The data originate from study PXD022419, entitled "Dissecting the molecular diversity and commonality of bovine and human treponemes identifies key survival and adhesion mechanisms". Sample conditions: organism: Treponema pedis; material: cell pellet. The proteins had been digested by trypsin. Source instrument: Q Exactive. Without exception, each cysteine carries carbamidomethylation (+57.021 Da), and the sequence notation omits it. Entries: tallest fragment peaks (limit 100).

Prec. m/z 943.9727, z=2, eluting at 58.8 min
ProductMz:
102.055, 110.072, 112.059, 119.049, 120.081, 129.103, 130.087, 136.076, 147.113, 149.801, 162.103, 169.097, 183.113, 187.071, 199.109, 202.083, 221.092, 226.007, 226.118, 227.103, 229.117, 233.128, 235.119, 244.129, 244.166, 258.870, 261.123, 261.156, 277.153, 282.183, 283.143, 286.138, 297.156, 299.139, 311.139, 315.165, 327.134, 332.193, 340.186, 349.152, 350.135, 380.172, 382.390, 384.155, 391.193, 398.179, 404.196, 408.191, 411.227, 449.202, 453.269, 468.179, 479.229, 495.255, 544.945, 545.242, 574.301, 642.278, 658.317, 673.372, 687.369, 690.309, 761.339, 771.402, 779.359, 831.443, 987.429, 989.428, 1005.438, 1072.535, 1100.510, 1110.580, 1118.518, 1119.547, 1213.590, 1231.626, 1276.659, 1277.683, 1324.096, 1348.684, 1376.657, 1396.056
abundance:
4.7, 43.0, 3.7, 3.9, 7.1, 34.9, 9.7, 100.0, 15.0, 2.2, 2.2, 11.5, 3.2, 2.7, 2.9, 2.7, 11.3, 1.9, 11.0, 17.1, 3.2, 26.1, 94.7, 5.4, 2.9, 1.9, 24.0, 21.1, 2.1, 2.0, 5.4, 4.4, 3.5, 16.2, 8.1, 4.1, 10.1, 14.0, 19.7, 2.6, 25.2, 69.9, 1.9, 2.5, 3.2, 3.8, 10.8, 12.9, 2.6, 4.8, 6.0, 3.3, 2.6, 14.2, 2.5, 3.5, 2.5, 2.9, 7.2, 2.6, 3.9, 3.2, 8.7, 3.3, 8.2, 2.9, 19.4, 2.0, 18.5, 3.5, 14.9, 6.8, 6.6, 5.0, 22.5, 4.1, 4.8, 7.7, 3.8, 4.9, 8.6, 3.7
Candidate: YGEVYPAIYNLTVCPK
Assignment confidence: 90%
Mods: only the fixed ones
Molecular formula: C88H131N19O25S
Precursor mass error: +1.3 ppm
Cleavages seen: 7 of 15
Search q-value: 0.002
Protein: DUF2225 domain-containing protein (TPE_1077, S5ZZB8)
Residues: 64-79
Order taken from the database: Y1-G2, Y5-Y9, N10-V13
Labelled peaks: 102.055 -> imm. E, 129.103 -> y1-H2O, 130.087 -> y1-NH3, 136.076 -> imm. Y, 147.113 -> y1, 221.092 -> b2, 244.166 -> y2, 350.135 -> b3, 404.196 -> y3, 449.202 -> b4, 831.443 -> y7
Probable second peptide in the scan: HPYFYAPELLYYANK [z=2] - 235.119 -> b2, 261.156 -> y2, 332.193 -> y3, 495.255 -> y4, 658.317 -> y5, 771.402 -> y6, 1110.580 -> y9